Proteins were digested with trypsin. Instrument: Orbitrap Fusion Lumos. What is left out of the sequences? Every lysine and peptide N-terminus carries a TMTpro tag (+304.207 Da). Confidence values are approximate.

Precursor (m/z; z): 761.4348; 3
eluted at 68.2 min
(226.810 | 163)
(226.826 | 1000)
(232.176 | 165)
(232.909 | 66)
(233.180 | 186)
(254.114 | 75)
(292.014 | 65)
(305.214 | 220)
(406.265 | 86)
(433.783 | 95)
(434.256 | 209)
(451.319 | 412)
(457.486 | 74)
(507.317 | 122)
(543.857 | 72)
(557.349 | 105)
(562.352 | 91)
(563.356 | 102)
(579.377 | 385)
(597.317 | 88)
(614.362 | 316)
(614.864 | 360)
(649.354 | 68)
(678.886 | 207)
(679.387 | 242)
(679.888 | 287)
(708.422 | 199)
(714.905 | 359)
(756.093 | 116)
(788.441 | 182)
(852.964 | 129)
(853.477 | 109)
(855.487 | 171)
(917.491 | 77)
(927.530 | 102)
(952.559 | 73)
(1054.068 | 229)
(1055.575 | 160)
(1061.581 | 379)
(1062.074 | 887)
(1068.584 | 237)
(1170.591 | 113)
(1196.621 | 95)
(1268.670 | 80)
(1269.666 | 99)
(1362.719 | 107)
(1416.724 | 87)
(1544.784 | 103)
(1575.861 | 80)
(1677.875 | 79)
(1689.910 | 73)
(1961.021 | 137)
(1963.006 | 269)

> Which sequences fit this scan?
EKFVDEAFEQK
Probability: 0.99

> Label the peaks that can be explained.
451.319 y1; 579.377 y2; 708.422 y3; 855.487 y4; 1055.575 y6; 1170.591 y7; 1269.666 y8; 1416.724 y9; 434.256 b1; 433.783 b2(2+); 507.317 b3(2+); 614.362 b5(2+); 678.886 b6(2+); 562.352 y2-NH3; 406.265 a1; 305.214 intact tag; 614.864 b5(2+) M+1; 679.387 b6(2+) M+1; 679.888 b6(2+) M+2